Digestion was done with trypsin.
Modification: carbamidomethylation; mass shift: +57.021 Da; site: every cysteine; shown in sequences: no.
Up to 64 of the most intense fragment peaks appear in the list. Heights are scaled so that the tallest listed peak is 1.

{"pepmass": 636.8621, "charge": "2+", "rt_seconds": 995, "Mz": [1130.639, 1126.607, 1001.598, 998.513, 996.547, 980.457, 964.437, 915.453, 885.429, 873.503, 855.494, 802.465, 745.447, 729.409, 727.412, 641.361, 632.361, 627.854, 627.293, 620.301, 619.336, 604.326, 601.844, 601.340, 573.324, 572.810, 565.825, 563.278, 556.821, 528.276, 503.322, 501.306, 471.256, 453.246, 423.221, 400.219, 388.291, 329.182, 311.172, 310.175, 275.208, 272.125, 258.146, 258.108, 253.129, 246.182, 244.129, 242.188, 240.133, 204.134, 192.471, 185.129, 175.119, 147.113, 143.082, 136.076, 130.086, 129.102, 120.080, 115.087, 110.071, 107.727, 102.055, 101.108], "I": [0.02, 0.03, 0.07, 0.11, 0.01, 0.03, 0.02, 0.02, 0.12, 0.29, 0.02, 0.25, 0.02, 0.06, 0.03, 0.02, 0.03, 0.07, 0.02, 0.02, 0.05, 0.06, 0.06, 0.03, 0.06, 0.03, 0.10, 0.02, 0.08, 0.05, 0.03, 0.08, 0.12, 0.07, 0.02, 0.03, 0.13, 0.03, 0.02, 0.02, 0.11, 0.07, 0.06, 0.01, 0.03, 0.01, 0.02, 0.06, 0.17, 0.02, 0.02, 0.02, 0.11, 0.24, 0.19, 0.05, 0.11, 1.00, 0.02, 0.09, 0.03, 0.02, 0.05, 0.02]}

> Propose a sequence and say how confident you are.
AAEKAGLEDLKK - almost certain

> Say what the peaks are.
y1: 147.113
y2: 275.208
y3: 388.291
y4: 503.322
y5: 632.361
y6: 745.447
y7: 802.465
y8: 873.503
y9: 1001.598
y9++: 501.306
y10: 1130.639
y10++: 565.825
y11++: 601.340
b2: 143.082
b3: 272.125
b4: 400.219
b5: 471.256
b6: 528.276
b7: 641.361
b9: 885.429
b10: 998.513
b11: 1126.607
y1-H2O: 129.102
y1-NH3: 130.086
y8-H2O: 855.494
y10-H2O++: 556.821
b5-H2O: 453.246
a2: 115.087
a3: 244.129
parent-H2O++: 627.854
int. EK-H2O: 240.133
int. LK: 242.188
int. EK: 258.146
int. AEK-H2O: 311.172
int. AEK: 329.182
imm K: 101.108
imm E: 102.055